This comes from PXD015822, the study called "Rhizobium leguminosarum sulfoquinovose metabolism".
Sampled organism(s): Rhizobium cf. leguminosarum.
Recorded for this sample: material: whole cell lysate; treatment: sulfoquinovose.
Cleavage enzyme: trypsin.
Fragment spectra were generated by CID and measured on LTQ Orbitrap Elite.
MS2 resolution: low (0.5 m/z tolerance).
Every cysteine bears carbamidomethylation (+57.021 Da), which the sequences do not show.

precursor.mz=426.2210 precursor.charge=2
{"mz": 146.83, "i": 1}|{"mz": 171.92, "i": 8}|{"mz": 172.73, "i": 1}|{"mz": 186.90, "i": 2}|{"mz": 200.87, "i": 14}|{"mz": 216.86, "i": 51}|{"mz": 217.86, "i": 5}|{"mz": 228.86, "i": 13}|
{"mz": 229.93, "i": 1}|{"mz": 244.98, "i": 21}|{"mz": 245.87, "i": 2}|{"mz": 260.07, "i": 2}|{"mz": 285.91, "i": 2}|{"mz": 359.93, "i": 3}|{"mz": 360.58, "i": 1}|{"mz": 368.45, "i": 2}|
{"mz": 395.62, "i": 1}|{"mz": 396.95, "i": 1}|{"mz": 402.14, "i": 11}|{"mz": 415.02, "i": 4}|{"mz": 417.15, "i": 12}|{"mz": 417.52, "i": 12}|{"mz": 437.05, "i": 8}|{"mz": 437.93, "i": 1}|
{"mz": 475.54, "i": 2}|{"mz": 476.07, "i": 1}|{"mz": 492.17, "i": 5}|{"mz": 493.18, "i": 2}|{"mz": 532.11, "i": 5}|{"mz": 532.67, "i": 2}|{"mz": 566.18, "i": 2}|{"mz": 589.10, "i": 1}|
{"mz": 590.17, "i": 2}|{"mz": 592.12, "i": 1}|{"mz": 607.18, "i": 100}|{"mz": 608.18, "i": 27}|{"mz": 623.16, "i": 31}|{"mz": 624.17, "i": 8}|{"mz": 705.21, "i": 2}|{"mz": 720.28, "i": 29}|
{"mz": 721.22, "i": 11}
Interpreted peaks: 607.18 is y5, 216.86 is a2, 720.28 is y6, 608.18 is y5 13C, 244.98 is b2, 417.15 is p-H2O 2+, 721.22 is y6 13C, 492.17 is y4, 359.93 is b3, 705.21 is b6, 590.17 is y5-NH3, 260.07 is y2, 592.12 is b5
ID: MIDTMIK (prob. 95%)
Monoisotopic mass: 850.4292 Da
Mass error: -2.1 ppm
Order taken from the database: T4-M5